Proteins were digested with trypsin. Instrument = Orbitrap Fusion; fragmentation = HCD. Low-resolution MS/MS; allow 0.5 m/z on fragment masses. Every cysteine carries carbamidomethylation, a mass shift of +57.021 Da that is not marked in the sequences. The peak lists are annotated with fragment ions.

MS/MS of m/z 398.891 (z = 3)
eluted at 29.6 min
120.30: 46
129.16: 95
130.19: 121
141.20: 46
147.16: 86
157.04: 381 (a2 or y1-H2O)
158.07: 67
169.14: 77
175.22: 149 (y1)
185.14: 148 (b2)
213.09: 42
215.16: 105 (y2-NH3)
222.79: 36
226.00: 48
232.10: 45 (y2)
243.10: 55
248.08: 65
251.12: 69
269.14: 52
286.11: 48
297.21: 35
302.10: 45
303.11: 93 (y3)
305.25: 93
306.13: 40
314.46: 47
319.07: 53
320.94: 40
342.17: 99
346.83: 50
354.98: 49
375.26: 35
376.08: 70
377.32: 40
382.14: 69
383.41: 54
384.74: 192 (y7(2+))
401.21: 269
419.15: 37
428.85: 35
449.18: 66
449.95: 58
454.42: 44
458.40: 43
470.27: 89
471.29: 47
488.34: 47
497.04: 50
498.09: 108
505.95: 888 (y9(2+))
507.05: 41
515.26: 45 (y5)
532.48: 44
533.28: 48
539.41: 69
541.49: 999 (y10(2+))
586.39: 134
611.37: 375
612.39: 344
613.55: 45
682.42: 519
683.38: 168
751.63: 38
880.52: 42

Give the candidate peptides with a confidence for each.
IALERPDPAGR (confident, 99%)

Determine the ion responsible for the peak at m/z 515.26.
m/z 515.26 is y5: the last 5 residues (DPAGR), charge 1+.

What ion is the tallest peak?
The signal at m/z 541.49 is annotated y10(2+): the last 10 residues (ALERPDPAGR), charge 2+.

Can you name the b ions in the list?
b2.

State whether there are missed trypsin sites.
No missed sites.